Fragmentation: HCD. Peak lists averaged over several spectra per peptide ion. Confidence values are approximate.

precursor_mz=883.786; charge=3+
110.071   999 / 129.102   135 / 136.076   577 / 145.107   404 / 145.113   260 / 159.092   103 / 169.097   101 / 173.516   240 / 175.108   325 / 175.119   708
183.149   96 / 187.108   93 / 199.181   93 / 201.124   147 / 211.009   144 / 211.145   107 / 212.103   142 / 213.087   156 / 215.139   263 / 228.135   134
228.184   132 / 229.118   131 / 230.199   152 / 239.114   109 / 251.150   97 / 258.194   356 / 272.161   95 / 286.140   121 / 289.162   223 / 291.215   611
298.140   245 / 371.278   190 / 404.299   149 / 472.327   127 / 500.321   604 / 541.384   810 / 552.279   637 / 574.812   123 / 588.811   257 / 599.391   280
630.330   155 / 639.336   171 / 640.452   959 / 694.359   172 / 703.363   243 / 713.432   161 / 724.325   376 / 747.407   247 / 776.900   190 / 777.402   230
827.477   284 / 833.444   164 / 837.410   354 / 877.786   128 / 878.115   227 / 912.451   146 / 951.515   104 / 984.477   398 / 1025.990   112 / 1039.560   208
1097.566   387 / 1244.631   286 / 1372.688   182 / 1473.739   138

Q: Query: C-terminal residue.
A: Arginine, symbol R.

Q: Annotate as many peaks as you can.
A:
* 110.071 = Imm-H
* 136.076 = Imm-Y
* 145.107 = cleaved tag
* 175.119 = y1
* 201.124 = int(EV-CO)
* 212.103 = int(NP)
* 213.087 = int(PD)
* 229.118 = int(EV)
* 230.199 = a1
* 239.114 = int(HT)
* 258.194 = b1
* 286.140 = int(EVG)
* 371.278 = b2
* 472.327 = a3
* 500.321 = b3
* 552.279 = y4
* 588.811 = b10^2
* 599.391 = b4
* 630.330 = b11-H2O^2
* 639.336 = b11^2
* 694.359 = b12-H2O^2
* 703.363 = b12^2
* 713.432 = b6
* 724.325 = y6
* 776.900 = b13^2
* 777.402 = b13^2 M+1
* 827.477 = b7
* 833.444 = b14^2
* 837.410 = y7
* 877.786 = p-H2O^3
* 878.115 = p-NH3^3
* 984.477 = y8
* 1025.990 = y18^2
* 1039.560 = b9
* 1097.566 = y9
* 1244.631 = y10
* 1372.688 = y11
* 1473.739 = y12

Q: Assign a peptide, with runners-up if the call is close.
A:
1) (itraq4)-LLEVGGNPDHTQFLFLGDYVDR (confident, 99%)

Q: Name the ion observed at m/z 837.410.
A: m/z 837.410: y7, the last 7 residues (LGDYVDR), charge 1+.

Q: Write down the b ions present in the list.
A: b1, b2, b3, b4, b6, b7, b9, b10, b11, b12, b13 and b14.

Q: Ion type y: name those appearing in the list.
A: y1, y4, y6, y7, y8, y9, y10, y11, y12 and y18.